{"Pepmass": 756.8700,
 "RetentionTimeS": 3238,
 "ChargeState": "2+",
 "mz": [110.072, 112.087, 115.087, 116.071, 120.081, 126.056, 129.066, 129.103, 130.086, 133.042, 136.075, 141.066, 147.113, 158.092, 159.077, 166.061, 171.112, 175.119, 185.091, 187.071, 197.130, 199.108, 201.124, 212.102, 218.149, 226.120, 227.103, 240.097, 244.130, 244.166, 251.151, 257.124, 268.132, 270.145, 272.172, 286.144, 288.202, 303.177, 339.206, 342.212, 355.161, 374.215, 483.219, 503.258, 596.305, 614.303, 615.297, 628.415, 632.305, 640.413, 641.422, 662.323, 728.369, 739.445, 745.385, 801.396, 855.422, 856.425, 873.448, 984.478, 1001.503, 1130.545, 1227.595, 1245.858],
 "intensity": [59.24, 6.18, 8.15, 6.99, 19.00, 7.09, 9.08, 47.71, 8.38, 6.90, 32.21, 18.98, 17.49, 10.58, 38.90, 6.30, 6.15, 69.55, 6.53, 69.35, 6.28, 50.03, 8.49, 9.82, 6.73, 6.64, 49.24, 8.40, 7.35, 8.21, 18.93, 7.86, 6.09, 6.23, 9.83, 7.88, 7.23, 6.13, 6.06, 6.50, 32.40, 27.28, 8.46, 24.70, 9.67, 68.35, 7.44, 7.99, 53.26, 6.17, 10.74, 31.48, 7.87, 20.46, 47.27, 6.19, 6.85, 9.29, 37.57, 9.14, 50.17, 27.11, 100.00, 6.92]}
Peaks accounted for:
  112.087 imm R-NH3
  158.092 y(1)-NH3
  159.077 a(2)
  175.119 y(1)
  187.071 b(2)
  197.130 internal VP
  199.108 internal PE-CO
  227.103 internal PE
  257.124 internal QQ
  268.132 b(3)-H2O
  286.144 b(3)
  303.177 y(2)
  355.161 internal PEQ
  374.215 y(3)
  483.219 internal PEQQ
  503.258 y(4)
  596.305 internal PEQQL
  614.303 y(10)++
  632.305 y(5)
  745.385 y(6)
  856.425 y(7)-NH3
  873.448 y(7)
  984.478 y(8)-NH3
  1001.503 y(8)
  1130.545 y(9)
  1227.595 y(10)
Match: GEVPEQQLEEAQR, 0.99
Modifications: none; Calculated mass: 1511.7216 Da; Bonds covered: 11 of 12; Organism: Homo sapiens

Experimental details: The biological source of the sample is Homo sapiens. Peptides were fragmented with HCD.